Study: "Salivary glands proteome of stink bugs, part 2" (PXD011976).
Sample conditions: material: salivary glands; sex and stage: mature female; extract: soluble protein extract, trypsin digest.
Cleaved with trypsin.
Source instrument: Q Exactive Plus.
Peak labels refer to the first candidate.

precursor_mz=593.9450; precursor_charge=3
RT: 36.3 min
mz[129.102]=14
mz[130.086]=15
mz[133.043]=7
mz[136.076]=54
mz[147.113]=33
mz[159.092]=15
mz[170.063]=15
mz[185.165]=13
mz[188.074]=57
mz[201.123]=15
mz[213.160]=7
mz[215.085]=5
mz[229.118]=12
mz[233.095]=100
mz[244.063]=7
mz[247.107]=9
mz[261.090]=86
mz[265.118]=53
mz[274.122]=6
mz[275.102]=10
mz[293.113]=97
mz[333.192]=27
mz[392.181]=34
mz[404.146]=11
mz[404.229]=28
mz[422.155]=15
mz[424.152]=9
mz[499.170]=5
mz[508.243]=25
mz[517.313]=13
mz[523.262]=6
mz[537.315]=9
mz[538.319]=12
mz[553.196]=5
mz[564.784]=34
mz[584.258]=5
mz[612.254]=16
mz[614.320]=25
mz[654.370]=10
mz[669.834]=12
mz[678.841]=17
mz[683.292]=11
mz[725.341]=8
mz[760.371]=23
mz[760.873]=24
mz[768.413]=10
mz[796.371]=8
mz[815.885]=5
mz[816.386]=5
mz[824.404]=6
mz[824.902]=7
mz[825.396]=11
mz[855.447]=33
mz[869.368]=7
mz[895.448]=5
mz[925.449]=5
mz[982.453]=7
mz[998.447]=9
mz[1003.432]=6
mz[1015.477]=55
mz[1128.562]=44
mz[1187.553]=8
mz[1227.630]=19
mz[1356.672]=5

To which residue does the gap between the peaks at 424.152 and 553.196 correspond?
gap=129.044; residue=glutamate (E); residue mass=129.043

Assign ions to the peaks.
  147.11 y(1)
  333.19 y(2)
  404.23 y(3)
  517.31 y(4)
  654.37 y(5)
  768.41 y(6)
  855.45 y(7)
  1015.48 y(8)
  508.24 y(8) 2+
  1128.56 y(9)
  564.78 y(9) 2+
  1227.63 y(10)
  614.32 y(10) 2+
  1356.67 y(11)
  678.84 y(11) 2+
  760.37 y(12) 2+
  261.09 b(2)
  424.15 b(3)
  553.20 b(4)
  129.10 y(1)-H2O
  130.09 y(1)-NH3
  998.45 y(8)-NH3
  669.83 y(11)-H2O 2+
  815.89 y(13)-H2O 2+
  816.39 y(13)-NH3 2+
  233.10 a(2)
  185.17 internal VL-CO
  201.12 internal EV-CO
  213.16 internal VL
  229.12 internal EV
  265.12 internal EY-CO
  274.12 internal LC(cam)
  275.10 internal EY-H2O
  293.11 internal EY
  392.18 internal YEV
  404.15 internal EYE-H2O
  422.16 internal EYE
  499.17 internal C(cam)SNH
  133.04 C(cam) immonium
  136.08 Y immonium
  159.09 W immonium
  760.87 y(12) 2+ isotope

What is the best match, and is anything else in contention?
MEYEVLC(cam)SNHIAWK - secure, 99%

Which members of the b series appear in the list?
b2, b3 and b4.

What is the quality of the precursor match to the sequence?
Referenced to the computed m/z of 593.9446, the error is +0.6 ppm.

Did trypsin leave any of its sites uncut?
None were missed.